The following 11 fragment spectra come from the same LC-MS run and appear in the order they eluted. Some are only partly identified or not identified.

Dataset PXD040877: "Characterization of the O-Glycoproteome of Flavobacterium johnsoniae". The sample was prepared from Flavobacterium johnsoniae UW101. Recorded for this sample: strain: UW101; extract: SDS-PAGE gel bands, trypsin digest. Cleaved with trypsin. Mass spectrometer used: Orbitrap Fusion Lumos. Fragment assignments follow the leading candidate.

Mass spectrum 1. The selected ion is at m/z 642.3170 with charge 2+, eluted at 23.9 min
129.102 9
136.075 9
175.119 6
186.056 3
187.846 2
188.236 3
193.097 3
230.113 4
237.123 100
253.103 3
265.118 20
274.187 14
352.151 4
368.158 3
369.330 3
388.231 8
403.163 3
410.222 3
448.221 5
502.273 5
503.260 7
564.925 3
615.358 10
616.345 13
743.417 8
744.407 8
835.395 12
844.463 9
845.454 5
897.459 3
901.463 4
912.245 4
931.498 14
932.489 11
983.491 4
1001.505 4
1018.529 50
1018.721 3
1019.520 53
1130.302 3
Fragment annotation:
- 175.119: y1
- 274.187: y2
- 388.231: y3
- 503.260: y4
- 616.345: y5
- 744.407: y6
- 845.454: y7
- 932.489: y8
- 1019.520: y9
- 265.118: b2
- 352.151: b3
- 1001.505: y9-H2O
- 237.123: a2
- 230.113: int(TQ)
- 136.075: Y immonium
Proposed peptide: TYSSTQLN(+0.98)NVR, 75%; TYSSTQLNN(+0.98)VR, 20%

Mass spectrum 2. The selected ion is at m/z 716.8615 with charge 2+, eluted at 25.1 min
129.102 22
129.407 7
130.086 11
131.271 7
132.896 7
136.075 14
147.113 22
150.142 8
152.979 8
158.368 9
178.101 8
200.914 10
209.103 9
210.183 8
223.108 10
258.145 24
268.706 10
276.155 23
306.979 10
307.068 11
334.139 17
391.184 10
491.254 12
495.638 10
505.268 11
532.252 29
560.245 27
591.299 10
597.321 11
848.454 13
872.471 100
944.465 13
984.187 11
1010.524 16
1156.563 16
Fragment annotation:
- 147.113: y1
- 276.155: y2
- 391.184: y3
- 591.299: y5
- 872.471: y8
- 505.268: y9^2
- 560.245: b5
- 1156.563: b11
- 129.102: y1-H2O
- 130.086: y1-NH3
- 258.145: y2-H2O
- 334.139: b3-H2O
- 223.108: a2
- 532.252: a5
- 209.103: int(AH)
- 597.321: int(PALSLD)
- 136.075: Y immonium
Proposed peptide: YSTAHPALSLDEK with an M+1 precursor, 99%
Theoretical neutral mass: 1430.7042 Da
Intensity explained: 67%
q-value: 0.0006

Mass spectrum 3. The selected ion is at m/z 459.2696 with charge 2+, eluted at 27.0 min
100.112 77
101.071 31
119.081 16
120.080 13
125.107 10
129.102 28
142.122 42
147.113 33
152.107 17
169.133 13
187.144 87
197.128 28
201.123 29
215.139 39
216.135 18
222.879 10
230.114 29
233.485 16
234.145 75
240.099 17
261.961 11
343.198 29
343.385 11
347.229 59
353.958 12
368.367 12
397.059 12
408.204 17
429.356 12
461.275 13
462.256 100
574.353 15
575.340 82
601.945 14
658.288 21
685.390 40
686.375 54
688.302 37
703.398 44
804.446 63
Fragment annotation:
- 147.113: y1
- 234.145: y2
- 347.229: y3
- 462.256: y4
- 575.340: y5
- 703.398: y6
- 804.446: y7
- 215.139: b2
- 343.198: b3
- 129.102: y1-H2O
- 216.135: y2-H2O
- 685.390: y6-H2O
- 686.375: y6-NH3
- 197.128: b2-H2O
- 187.144: a2
- 201.123: int(LS)
- 230.114: int(TQ)
- 101.071: Q immonium
Proposed peptide: LTQLN(+0.98)LSK, 98%
Theoretical neutral mass: 916.5229 Da
Error: +1.9 ppm
Intensity explained: 68%
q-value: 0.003

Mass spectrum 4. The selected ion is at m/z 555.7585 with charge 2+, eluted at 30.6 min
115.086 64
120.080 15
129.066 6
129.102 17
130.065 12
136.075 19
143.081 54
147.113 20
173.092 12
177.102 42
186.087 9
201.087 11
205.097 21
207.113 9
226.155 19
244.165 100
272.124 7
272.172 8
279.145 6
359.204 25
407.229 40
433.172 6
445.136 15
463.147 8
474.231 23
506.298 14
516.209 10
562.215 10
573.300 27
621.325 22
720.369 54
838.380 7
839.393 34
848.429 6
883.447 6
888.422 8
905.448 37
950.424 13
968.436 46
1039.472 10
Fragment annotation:
- 147.113: y1
- 244.165: y2
- 407.229: y3
- 506.298: y4
- 621.325: y5
- 839.393: y6
- 968.436: y7
- 1039.472: y8
- 143.081: b2
- 272.124: b3
- 129.102: y1-H2O
- 226.155: y2-H2O
- 950.424: y7-H2O
- 115.086: a2
- 173.092: int(AE-CO)
- 201.087: int(AE)
- 433.172: int(W(+31.99)DV)
- 445.136: int(EW(+31.99)D-H2O)
- 463.147: int(EW(+31.99)D)
- 562.215: int(EW(+31.99)DV)
- 136.075: Y immonium
Proposed peptide: AAEW(+31.99)DVYPK, 90%
Theoretical neutral mass: 1109.5029 Da
Error: -0.4 ppm
Intensity explained: 62%
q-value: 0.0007

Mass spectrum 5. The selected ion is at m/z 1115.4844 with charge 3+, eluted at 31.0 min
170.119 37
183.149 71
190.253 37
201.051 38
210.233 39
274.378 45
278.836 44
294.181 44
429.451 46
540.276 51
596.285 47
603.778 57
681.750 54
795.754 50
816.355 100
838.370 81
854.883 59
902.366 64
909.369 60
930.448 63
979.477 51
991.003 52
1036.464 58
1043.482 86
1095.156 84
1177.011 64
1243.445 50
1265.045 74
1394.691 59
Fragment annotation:
- 294.181: y2
- 902.366: y7
- 854.883: y14^2
- 1265.045: y21^2
- 540.276: b6
- 816.355: b8
- 1043.482: b10
- 979.477: b10-CH4SO
- 183.149: a2
Proposed peptide: LPSGGQM(+15.99)ELNYEADDYSSVQNKDAM(+31.99)QMFK, 25%; LPSGGQM(+15.99)ELNYEADDYSSVQNKDAMQM(+31.99)FK, 10%

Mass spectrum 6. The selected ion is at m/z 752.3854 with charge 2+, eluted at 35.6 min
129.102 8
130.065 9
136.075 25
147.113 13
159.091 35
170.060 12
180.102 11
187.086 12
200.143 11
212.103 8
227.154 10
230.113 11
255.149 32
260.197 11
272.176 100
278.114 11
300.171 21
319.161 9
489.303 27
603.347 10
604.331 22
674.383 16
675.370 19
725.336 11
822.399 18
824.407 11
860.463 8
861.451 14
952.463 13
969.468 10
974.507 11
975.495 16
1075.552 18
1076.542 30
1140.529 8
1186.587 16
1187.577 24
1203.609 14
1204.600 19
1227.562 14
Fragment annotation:
- 147.113: y1
- 260.197: y2
- 489.303: y4
- 604.331: y5
- 675.370: y6
- 861.451: y7
- 975.495: y8
- 1076.542: y9
- 1204.600: y10
- 300.171: b2
- 129.102: y1-H2O
- 1186.587: y10-H2O
- 1187.577: y10-NH3
- 1227.562: b10-NH3
- 272.176: a2
- 212.103: int(QT-H2O)
- 230.113: int(QT)
- 159.091: W immonium
Proposed peptide: WIQTNWAN(+0.98)TQIK, 60%; WIQTN(+0.98)WANTQIK, 35%

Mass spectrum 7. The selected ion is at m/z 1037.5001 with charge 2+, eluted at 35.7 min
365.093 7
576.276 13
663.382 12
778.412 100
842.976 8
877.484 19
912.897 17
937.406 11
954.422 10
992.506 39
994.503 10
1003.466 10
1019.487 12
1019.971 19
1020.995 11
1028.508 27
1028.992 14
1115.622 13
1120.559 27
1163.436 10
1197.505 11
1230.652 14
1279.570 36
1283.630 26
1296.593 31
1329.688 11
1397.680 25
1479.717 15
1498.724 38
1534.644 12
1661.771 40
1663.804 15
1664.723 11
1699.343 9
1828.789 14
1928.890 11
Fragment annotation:
- 663.382: y6
- 778.412: y7
- 877.484: y8
- 992.506: y9
- 1120.559: y10
- 1283.630: y11
- 1397.680: y12
- 1498.724: y13
- 1661.771: y14
- 576.276: b5
- 954.422: b8
- 1197.505: b10
- 1296.593: b11
- 1828.789: b16
- 937.406: b8-NH3
- 1279.570: b11-NH3
- 1028.508: prec-H2O^2
- 1028.992: prec-NH3^2
Proposed peptide: GNQIYTNYQDVN(+0.98)GNFVVK, 98%
Theoretical neutral mass: 2072.9803 Da
Error: +2.6 ppm
Intensity explained: 70%
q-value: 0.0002

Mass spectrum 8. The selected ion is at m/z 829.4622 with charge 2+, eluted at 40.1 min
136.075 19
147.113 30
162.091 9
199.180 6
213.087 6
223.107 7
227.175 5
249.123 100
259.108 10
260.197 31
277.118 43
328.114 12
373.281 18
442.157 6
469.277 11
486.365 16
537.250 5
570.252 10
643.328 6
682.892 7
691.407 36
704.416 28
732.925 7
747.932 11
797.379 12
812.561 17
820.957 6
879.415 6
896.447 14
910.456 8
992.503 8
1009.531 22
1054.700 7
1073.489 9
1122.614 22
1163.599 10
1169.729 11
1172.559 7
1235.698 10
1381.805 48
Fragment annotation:
- 147.113: y1
- 260.197: y2
- 373.281: y3
- 486.365: y4
- 812.561: y7
- 1054.700: y9
- 1169.729: y10
- 1381.805: y12
- 691.407: y12^2
- 277.118: b2
- 1073.489: b9
- 537.250: b9^2
- 1172.559: b10
- 643.328: b11^2
- 682.892: y12-NH3^2
- 259.108: b2-H2O
- 162.091: a1
- 249.123: a2
- 199.180: int(LL-CO)
- 213.087: int(PD)
- 227.175: int(LL)
- 328.114: int(PDD)
- 442.157: int(PDDN)
- 570.252: int(PDDNK)
- 136.075: Y immonium
Proposed peptide: (+26.02)-YSPDDNKNLVLLLK, 35%

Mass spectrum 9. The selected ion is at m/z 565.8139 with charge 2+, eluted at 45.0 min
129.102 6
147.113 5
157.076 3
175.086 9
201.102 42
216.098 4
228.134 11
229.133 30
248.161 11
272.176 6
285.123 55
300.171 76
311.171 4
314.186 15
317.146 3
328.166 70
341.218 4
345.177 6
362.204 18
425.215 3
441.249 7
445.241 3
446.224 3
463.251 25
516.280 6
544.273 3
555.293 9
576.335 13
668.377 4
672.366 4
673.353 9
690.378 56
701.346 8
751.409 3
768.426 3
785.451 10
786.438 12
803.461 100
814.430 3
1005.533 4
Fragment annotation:
- 147.113: y1
- 248.161: y2
- 362.204: y3
- 463.251: y4
- 576.335: y5
- 690.378: y6
- 803.461: y7
- 328.166: b2
- 441.249: b3
- 555.293: b4
- 668.377: b5
- 129.102: y1-H2O
- 345.177: y3-NH3
- 445.241: y4-H2O
- 446.224: y4-NH3
- 672.366: y6-H2O
- 673.353: y6-NH3
- 785.451: y7-H2O
- 786.438: y7-NH3
- 751.409: b6-H2O
- 300.171: a2
- 216.098: int(TN)
- 228.134: int(IN)
- 317.146: int(TNT)
- 341.218: int(INL)
Proposed peptide: (+42.01)-VWINLTNTK, 70%

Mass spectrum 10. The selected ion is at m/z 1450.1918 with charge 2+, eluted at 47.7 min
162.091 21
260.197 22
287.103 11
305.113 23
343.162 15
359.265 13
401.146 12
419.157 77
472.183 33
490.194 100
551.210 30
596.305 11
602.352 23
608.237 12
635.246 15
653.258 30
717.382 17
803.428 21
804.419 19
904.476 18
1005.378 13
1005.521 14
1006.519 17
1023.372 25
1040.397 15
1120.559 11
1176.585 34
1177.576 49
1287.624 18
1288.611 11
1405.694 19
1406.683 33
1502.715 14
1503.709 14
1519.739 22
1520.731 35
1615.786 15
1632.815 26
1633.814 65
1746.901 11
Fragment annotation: nothing assigned
Proposed peptide: not identified

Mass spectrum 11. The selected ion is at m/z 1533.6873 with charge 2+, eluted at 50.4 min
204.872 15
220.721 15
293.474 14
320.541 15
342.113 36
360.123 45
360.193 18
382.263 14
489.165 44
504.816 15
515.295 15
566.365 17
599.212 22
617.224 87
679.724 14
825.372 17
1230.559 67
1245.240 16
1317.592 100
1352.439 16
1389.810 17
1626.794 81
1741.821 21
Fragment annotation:
- 1230.559: y11
- 1317.592: y12
- 1626.794: y15
- 1741.821: y16
- 360.123: b3
- 489.165: b4
- 617.224: b5
- 342.113: b3-H2O
- 599.212: b5-H2O
- 360.193: int(PVY)
Proposed peptide: (+42.01)-EGMEQPVYYWDPVISPSGMTFYTGNR, 40%